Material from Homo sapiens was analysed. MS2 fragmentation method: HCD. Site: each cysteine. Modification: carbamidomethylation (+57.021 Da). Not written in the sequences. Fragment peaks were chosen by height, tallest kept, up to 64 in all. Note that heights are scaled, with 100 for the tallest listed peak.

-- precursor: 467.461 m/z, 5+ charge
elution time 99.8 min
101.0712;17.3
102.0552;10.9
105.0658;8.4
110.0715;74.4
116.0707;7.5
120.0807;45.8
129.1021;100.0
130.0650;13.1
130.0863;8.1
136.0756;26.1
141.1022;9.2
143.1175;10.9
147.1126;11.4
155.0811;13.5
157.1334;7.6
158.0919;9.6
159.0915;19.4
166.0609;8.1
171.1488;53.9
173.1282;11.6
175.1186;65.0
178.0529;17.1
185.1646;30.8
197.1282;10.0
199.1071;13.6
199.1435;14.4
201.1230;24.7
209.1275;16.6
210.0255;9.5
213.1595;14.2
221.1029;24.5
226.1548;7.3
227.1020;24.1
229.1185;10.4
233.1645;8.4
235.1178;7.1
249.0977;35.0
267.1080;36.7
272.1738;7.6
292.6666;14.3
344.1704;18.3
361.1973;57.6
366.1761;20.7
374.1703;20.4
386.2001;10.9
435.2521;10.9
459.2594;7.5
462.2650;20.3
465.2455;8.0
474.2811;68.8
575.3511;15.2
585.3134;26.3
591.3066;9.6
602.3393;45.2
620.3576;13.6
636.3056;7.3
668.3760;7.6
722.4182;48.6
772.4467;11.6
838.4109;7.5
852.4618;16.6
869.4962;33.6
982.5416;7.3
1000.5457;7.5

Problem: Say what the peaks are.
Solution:
- 101.0712: Q immonium
- 102.0552: E immonium
- 110.0715: H immonium
- 120.0807: F immonium
- 155.0811: internal PG
- 158.0919: y1-NH3
- 159.0915: W immonium
- 171.1488: a2
- 175.1186: y1
- 199.1071: internal PE-CO
- 199.1435: b2
- 201.1230: internal VE-CO
- 227.1020: internal PE
- 229.1185: internal VE
- 235.1178: internal HP
- 249.0977: internal EH-H2O
- 267.1080: internal EH
- 344.1704: y2-NH3
- 361.1973: y2
- 366.1761: internal VEH
- 374.1703: internal PEF
- 386.2001: internal AGKE
- 435.2521: y7^2+
- 465.2455: b4
- 474.2811: y3
- 585.3134: y4-NH3
- 602.3393: y4
- 668.3760: b12^2+
- 772.4467: y6
- 838.4109: b7
- 869.4962: y7

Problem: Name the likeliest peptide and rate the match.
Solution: VVEHPEFLKAGKEPGLQIWR
How sure: secure, 99%

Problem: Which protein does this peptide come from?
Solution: Gelsolin (GSN, P06396), residues 53 to 72.

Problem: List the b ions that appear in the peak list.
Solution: b2, b4, b7 and b12.

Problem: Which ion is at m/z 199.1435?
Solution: That peak, m/z 199.1435, is b2: the first 2 residues (VV), charge 1+.